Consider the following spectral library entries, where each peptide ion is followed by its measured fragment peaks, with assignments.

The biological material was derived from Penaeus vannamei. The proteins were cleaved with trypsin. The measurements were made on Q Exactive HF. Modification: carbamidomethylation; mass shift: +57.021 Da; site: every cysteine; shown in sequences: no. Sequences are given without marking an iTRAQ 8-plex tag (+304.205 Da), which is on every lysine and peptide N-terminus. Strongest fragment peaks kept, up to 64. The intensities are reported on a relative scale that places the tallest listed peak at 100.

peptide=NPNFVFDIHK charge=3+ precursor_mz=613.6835
110.071	44	imm. H
130.065	8	?
136.076	15	?
139.086	8	?
141.092	12	?
143.101	7	?
145.099	13	?
147.110	14	?
149.116	6	?
153.107	6	?
156.077	6	?
157.097	9	?
158.081	17	?
159.091	26	?
159.104	8	?
160.087	18	?
162.094	7	?
163.097	9	?
163.111	10	?
169.097	7	?
175.119	24	?
183.112	18	?
184.096	27	?
188.111	6	?
201.124	7	?
201.182	20	?
203.183	14	?
205.190	8	?
212.102	7	?
213.159	8	?
219.192	18	?
221.194	14	?
223.200	9	?
229.117	17	?
250.151	6	?
251.152	6	?
253.079	100	?
274.686	9	?
294.690	22	y2^2+
305.207	20	?
323.217	9	?
357.068	7	?
361.211	7	?
376.242	24	?
389.213	10	?
404.274	8	?
418.297	7	?
419.251	31	b1
426.186	55	?
451.314	44	y1
453.298	32	?
472.324	12	?
509.319	6	?
537.345	14	?
548.365	23	?
586.878	14	?
588.376	14	y2
630.352	10	b3
721.416	10	?
777.419	9	b4
866.332	7	?
924.457	7	?
981.356	10	?
1138.587	7	b7
Confidence in the match: 0.99

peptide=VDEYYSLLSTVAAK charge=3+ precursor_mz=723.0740
136.075	42	imm. Y
141.093	7	?
143.100	12	?
143.109	7	?
145.099	20	?
145.110	5	?
147.110	9	?
163.110	6	?
173.128	9	int. SL-CO
175.119	14	?
201.123	10	int. SL
201.182	35	?
203.183	12	?
219.192	33	?
221.193	5	?
233.091	12	?
245.164	8	?
246.155	100	?
253.077	5	?
255.143	7	?
272.168	6	?
304.224	5	?
305.209	20	?
361.179	8	?
376.243	19	?
383.161	6	?
388.185	7	?
396.152	6	?
404.278	13	b1
440.278	16	?
451.315	45	y1
468.273	36	?
487.739	5	?
519.308	15	b2
522.250	29	?
522.351	41	y2
531.255	13	?
578.795	13	?
593.389	68	y3
648.348	25	b3
649.342	8	?
692.460	18	y4
694.331	11	?
751.425	11	y11-H2O^2+
766.422	5	?
793.517	8	?
811.413	37	b4
844.515	6	?
880.537	14	y6
974.474	16	b5
976.561	50	?
987.641	5	?
1043.494	50	b6-H2O
1061.508	26	b6
1070.501	5	?
1139.619	27	?
1140.608	25	?
1141.581	9	?
1156.575	18	b7-H2O
1174.590	23	b7
1199.595	9	?
1225.622	5	?
1287.675	6	b8
1301.716	7	?
Confidence in the match: 0.99

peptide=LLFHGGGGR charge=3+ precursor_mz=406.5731
110.071	34	imm. H
112.087	1	imm. R-NH3
128.071	2	?
130.077	3	?
132.084	2	?
136.076	5	?
139.087	3	?
141.093	5	?
143.099	4	?
145.099	6	?
145.110	2	?
147.110	6	?
149.116	3	?
153.107	9	?
156.077	2	?
156.102	6	?
157.096	3	?
158.080	2	?
158.093	2	y1-NH3
158.108	7	?
159.103	4	?
160.088	5	?
160.115	10	?
161.111	2	?
163.097	2	?
163.111	4	?
170.117	4	?
172.124	4	?
174.084	3	?
174.130	5	?
175.119	6	y1
184.133	54	?
186.140	100	?
188.146	93	?
195.087	2	?
201.182	3	?
203.183	3	?
219.193	4	?
221.194	4	?
223.201	1	?
229.140	2	?
231.142	2	?
247.150	13	?
249.152	13	?
251.159	6	?
270.635	11	y6^2+
285.134	2	?
305.208	7	?
319.188	2	?
323.216	2	?
333.166	29	?
346.183	3	y4
386.177	2	y5-NH3
390.298	2	a1
403.204	23	y5
418.294	20	b1
440.272	2	?
451.315	3	?
503.382	2	a2
531.379	11	b2
540.263	7	y6
650.453	2	a3
678.443	4	b3
687.327	2	y7
Confidence in the match: 0.99